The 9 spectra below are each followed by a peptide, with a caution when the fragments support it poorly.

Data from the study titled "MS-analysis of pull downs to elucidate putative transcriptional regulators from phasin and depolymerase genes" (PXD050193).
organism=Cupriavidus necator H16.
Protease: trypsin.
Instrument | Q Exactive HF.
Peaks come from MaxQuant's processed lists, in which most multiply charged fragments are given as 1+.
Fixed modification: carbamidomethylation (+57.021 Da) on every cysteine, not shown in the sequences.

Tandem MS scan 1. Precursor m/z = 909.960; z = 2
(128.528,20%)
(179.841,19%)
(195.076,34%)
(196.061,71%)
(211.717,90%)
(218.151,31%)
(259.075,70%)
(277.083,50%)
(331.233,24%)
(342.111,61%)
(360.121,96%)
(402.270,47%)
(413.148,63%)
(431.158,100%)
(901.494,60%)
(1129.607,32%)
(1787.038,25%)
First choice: EM[Oxidation]TALQDLGAELEALAK
How sure: highly likely
Runners-up: n/a
Ions assigned: {"b4-H2O": 431.158, "b3-H2O": 360.121, "b2-H2O": 259.075, "y9": 901.494, "b2": 277.083, "y4": 402.270, "y11": 1129.607, "y2": 218.151, "y3": 331.233}

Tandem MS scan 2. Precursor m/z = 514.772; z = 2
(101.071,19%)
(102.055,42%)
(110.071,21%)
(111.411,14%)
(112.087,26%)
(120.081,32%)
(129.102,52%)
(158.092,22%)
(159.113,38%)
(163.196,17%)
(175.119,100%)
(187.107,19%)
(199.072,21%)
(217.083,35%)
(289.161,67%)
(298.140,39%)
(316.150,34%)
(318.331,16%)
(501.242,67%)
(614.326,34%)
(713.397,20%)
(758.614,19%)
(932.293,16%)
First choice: VSEVLPDNR
How sure: almost certain
Runners-up: n/a
Ions assigned: {"y1": 175.119, "y2": 289.161, "y4": 501.242, "immonium E": 102.055, "b3-H2O": 298.140, "a2": 159.113, "int. SE": 217.083, "y5": 614.326, "b3": 316.150, "immonium R-NH3": 112.087, "y1-NH3": 158.092, "int. SE-H2O": 199.072, "y6": 713.397, "b2": 187.107}

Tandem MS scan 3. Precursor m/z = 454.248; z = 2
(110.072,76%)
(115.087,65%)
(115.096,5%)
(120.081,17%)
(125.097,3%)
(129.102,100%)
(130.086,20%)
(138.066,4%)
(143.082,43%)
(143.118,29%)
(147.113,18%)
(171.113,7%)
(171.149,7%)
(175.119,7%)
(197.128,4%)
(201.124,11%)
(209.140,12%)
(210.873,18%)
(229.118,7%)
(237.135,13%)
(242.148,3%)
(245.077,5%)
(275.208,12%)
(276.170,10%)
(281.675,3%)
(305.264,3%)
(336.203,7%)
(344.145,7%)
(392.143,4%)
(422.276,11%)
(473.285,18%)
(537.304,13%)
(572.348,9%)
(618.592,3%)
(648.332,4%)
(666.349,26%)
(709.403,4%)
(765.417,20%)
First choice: AAVEDFKK
How sure: almost certain
Runners-up: n/a
Ions assigned: {"y1-H2O": 129.102, "a2": 115.087, "b2": 143.082, "y5": 666.349, "y6": 765.417, "y1-NH3": 130.086, "y1": 147.113, "immonium F": 120.081, "y4": 537.304, "y2": 275.208, "y3": 422.276, "int. VED": 344.145, "int. EDF": 392.143, "y5-H2O": 648.332, "b3": 242.148}

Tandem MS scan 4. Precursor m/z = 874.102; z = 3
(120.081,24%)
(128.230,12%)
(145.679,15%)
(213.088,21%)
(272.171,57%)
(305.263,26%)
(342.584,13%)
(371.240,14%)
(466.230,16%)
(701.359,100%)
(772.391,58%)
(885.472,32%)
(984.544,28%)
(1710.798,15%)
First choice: ETISAQALM[Oxidation]DQFDAVVLAGGSEVPR
How sure: highly likely
Runners-up: n/a
Ions assigned: {"y8": 772.391, "y2": 272.171, "y9": 885.472, "y10": 984.544, "immonium F": 120.081, "b2-H2O": 213.088, "y3": 371.240}

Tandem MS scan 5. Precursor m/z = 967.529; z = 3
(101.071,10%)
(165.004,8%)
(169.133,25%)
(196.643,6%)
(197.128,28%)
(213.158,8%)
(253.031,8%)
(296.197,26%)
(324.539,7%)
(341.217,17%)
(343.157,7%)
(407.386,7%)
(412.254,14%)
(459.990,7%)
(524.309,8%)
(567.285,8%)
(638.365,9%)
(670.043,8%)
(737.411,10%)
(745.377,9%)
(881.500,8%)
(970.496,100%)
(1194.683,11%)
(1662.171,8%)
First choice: LVQAPLSESLGVPVVVENVPGAGGNIAADK
How sure: about even
Runners-up: n/a
Ions assigned: {"y11": 970.496, "int. VP": 197.128, "int. VPV": 296.197, "int. VP-CO": 169.133, "b3": 341.217, "b4": 412.254, "b12": 1194.683, "immonium Q": 101.071, "y8": 745.377, "int. PVVVE": 524.309, "b2": 213.158, "int. VEN": 343.157}

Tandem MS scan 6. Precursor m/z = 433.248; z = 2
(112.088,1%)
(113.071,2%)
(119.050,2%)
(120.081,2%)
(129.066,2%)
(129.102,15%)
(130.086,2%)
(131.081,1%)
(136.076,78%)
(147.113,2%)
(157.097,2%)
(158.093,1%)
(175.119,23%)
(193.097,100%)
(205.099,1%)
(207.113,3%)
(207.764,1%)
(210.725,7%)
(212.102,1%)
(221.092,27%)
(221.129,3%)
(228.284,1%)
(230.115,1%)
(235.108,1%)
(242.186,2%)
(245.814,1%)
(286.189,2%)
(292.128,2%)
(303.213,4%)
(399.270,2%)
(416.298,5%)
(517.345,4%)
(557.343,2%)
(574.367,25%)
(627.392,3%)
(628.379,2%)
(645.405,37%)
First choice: GYAGTIKR
How sure: almost certain
Runners-up: n/a
Ions assigned: {"a2": 193.097, "immonium Y": 136.076, "y6": 645.405, "b2": 221.092, "y5": 574.367, "y1": 175.119, "y3": 416.298, "y4": 517.345, "y2": 303.213, "int. YA-CO": 207.113, "y6-H2O": 627.392, "y6-NH3": 628.379, "y2-NH3": 286.189, "b3": 292.128, "int. AG": 129.066, "y5-NH3": 557.343, "int. IK": 242.186, "y3-NH3": 399.270, "y1-NH3": 158.093, "int. AGT": 230.115, "immonium R-NH3": 112.088, "int. YA": 235.108, "int. AGT-H2O": 212.102}

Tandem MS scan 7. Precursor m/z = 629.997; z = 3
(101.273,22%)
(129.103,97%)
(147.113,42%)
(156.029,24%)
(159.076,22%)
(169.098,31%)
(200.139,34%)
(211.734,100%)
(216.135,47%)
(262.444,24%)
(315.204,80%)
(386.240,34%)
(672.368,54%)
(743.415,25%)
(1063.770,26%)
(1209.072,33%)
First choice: SKIESAANTTAAAGSAAAPAK
How sure: highly likely
Runners-up: n/a
Ions assigned: {"y1-H2O": 129.103, "y3": 315.204, "y8": 672.368, "b2": 216.135, "y1": 147.113, "y2-H2O": 200.139, "y4": 386.240, "int. AP": 169.098, "int. SA": 159.076}

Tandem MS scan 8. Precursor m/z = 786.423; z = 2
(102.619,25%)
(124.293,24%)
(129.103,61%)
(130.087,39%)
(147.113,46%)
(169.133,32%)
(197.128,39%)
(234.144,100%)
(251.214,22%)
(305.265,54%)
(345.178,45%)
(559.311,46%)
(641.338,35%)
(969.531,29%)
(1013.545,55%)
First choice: RQQIDGTITPVESK
How sure: highly likely
Runners-up: n/a
Ions assigned: {"y2": 234.144, "y1-H2O": 129.103, "b9": 1013.545, "y5": 559.311, "y1": 147.113, "y3-H2O": 345.178, "y1-NH3": 130.087, "int. PV": 197.128, "b5": 641.338, "int. PV-CO": 169.133}

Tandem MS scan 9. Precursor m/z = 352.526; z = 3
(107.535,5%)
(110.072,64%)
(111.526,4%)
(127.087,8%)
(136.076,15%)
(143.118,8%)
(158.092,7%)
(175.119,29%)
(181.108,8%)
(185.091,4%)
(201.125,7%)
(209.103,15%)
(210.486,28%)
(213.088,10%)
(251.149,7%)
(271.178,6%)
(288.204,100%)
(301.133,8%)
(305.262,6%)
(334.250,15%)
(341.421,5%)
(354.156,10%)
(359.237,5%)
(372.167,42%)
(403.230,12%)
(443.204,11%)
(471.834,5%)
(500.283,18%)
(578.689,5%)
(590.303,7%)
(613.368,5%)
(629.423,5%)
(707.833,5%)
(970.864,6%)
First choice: AYHALPDLR
How sure: almost certain
Runners-up: n/a
Ions assigned: {"y2": 288.204, "immonium H": 110.072, "b3": 372.167, "y1": 175.119, "y4": 500.283, "int. HA": 209.103, "immonium Y": 136.076, "y3": 403.230, "b4": 443.204, "b3-H2O": 354.156, "int. PD": 213.088, "int. HA-CO": 181.108, "y1-NH3": 158.092, "y2-NH3": 271.178, "y5": 613.368, "int. PD-CO": 185.091}